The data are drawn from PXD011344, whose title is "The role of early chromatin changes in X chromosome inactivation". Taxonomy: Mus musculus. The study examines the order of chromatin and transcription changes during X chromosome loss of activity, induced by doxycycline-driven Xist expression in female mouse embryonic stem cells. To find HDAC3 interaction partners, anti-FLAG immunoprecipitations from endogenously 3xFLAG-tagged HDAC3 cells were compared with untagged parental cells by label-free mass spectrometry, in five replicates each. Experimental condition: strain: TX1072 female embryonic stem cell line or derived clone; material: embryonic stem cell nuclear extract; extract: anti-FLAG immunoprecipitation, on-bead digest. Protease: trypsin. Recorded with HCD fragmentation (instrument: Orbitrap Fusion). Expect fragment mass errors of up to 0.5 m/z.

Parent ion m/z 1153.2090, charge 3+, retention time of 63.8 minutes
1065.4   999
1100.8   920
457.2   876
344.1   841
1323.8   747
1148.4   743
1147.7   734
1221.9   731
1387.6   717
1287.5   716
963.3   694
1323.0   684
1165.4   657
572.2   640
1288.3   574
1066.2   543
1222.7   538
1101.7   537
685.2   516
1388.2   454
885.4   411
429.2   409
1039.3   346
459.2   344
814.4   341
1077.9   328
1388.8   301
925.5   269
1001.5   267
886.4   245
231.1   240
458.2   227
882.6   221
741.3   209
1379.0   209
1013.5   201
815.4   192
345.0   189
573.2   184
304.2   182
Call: (+42.01)-ADDIDIEAMLEAPYKKDENKLNSANGHEER
Estimated confidence: good
Modifications: acetylation on the N-terminus
Matched intensity: 61%
Protein's organism: Mus musculus
Precursor neutral mass: 3456.605 Da
Order not fixed by the main ion series: A1-D3, P13-L21, N22-S23, N25-E28, E29-R30
Assigned peaks:
* 304.2 = y2
* 344.1 = b3
* 457.2 = b4
* 458.2 = b4 13C
* 572.2 = b5
* 573.2 = b5 13C
* 685.2 = b6
* 741.3 = y6
* 814.4 = b7
* 815.4 = b7 13C
* 885.4 = b8
* 886.4 = b8 13C
* 925.5 = y24+++
* 1001.5 = y26+++
* 1013.5 = y9
* 1065.4 = y18++
* 1100.8 = y19++
* 1165.4 = y20++
* 1221.9 = y21++
* 1287.5 = y22++
* 1323.0 = y23++
* 1323.8 = b23++
* 1387.6 = y24++